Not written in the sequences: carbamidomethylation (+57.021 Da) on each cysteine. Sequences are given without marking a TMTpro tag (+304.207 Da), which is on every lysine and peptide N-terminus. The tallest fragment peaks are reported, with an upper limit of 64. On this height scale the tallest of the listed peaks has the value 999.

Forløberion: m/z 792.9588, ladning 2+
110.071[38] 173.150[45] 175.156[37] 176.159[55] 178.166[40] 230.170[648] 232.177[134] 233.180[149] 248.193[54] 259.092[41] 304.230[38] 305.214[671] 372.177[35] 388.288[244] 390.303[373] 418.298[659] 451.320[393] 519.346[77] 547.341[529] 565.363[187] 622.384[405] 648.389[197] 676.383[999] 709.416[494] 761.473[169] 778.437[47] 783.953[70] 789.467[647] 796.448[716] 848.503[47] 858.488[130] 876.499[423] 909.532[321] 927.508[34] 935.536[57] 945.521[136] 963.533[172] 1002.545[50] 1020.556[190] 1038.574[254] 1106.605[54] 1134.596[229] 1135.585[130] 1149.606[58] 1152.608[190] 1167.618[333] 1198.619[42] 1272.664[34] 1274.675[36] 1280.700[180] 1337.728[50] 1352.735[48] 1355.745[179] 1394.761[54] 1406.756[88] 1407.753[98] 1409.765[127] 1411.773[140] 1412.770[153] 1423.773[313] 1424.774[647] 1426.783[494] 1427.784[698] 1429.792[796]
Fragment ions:
451.320 → y(1) +K
565.363 → y(2) +N
622.384 → y(3) +G
709.416 → y(4) +S
796.448 → y(5) +S
909.532 → y(6) +L
1038.574 → y(7) +E
1167.618 → y(8) +E
418.298 → b(1) +L
547.341 → b(2) +E
676.383 → b(3) +E
789.467 → b(4) +L
876.499 → b(5) +S
963.533 → b(6) +S
1020.556 → b(7) +G
1134.596 → b(8) +N
778.437 → y(5)-H2O
1149.606 → y(8)-H2O
858.488 → b(5)-H2O
945.521 → b(6)-H2O
1002.545 → b(7)-H2O
390.303 → a(1)
519.346 → a(2)
648.389 → a(3)
761.473 → a(4)
848.503 → a(5)
935.536 → a(6)
1106.605 → a(8)
783.953 → precursor-H2O++
259.092 → int EE
372.177 → int EEL
305.214 → cleaved tag
Suggested sequence: LEELSSGNK
ID confidence: 99%
Next best: nothing close
Calculated mass: 1583.9016 Da
Precursor error: +0.9 ppm
Share of listed intensity explained: 60%
Cleavages seen: 8 of 8
Source protein: CCAAT/enhancer-binding protein zeta (Cebpz, A0A0R4J046)
Protein positions: 315-323
Organism: Mus musculus
Observed mass: 1583.903 Da
Stretches of unproven order: none

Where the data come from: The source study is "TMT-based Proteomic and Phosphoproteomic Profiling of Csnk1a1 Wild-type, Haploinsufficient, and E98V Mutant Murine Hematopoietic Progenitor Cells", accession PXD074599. Sample organism: Mus musculus. The sample: material: hematopoietic progenitor cells; extract: total proteome; mixed genotypes: Csnk1a1 wild type, heterozygous floxed, haploinsufficient, E98V mutant; fraction: 28. Enzymatic digestion was performed using trypsin. Instrument = Orbitrap Exploris 480; fragmentation = HCD.